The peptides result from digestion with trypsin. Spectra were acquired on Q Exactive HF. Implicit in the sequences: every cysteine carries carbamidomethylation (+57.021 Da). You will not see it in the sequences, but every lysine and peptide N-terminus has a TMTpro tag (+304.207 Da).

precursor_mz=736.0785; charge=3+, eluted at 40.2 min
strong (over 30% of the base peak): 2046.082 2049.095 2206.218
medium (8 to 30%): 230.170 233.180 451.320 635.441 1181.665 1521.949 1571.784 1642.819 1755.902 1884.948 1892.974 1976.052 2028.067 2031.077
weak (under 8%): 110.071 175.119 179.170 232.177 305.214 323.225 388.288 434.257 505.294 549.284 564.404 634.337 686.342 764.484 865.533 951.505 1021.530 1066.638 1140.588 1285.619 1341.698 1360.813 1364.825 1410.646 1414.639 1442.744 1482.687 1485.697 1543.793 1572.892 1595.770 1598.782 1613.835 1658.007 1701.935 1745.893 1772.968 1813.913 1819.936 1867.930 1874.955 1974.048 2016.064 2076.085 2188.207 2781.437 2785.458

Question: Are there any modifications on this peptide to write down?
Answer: None.

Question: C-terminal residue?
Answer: Lysine (K)

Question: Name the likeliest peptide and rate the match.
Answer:
#1 EAEKDCTEALK (0.99)

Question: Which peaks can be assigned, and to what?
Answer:
- 305.214: intact tag
- 434.257: b1
- 451.320: y1
- 505.294: b2
- 564.404: y2
- 634.337: b3
- 635.441: y3
- 764.484: y4
- 865.533: y5
- 1066.638: b4
- 1140.588: y7
- 1181.665: b5
- 1341.698: b6
- 1442.744: b7
- 1543.793: a8
- 1571.784: b8
- 1572.892: y8
- 1642.819: b9
- 1701.935: y9
- 1755.902: b10
- 1772.968: y10
- 2206.218: parent

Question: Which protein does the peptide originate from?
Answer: Mitochondrial import receptor subunit TOM34 (Tomm34, Q3KRD5), residues 245 to 255.